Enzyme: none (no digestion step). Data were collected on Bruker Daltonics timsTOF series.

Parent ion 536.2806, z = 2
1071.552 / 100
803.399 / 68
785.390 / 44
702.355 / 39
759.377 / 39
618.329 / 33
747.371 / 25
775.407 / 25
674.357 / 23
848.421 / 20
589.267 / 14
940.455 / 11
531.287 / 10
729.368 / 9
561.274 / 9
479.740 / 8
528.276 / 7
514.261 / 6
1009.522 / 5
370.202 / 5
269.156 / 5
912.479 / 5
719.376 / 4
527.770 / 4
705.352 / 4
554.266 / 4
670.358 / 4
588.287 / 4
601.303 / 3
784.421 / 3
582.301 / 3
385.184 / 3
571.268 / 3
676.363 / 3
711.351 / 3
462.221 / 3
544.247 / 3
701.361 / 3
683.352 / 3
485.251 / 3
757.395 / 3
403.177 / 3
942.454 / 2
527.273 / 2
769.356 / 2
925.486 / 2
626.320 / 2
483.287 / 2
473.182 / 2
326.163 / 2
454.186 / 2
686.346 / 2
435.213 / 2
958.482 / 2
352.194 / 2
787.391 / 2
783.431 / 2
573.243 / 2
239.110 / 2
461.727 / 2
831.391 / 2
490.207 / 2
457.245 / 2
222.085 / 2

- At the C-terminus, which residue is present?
  L/I, leucine or isoleucine.

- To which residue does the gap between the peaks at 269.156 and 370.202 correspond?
  Between the peaks lies a gap of 101.046, matching threonine (T), for which the residue mass is 101.048.

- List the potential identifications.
  1. MRDSVLTHL (99%)

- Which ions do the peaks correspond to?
  269.156 → y(2)
370.202 → y(3)
483.287 → y(4)
784.421 → y(7)
403.177 → b(3)
490.207 → b(4)
589.267 → b(5)
702.355 → b(6)
803.399 → b(7)
940.455 → b(8)
352.194 → y(3)-H2O
473.182 → b(4)-NH3
571.268 → b(5)-H2O
785.390 → b(7)-H2O
461.727 → b(8)-H2O 2+
462.221 → b(8)-NH3 2+
561.274 → a(5)
674.357 → a(6)
775.407 → a(7)
527.273 → prec-H2O 2+
527.770 → prec-NH3 2+
1071.552 → prec

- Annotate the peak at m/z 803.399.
  m/z 803.399 is b(7): the first 7 residues (MRDSVLT), charge 1+.

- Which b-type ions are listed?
  b3, b4, b5, b6, b7 and b8.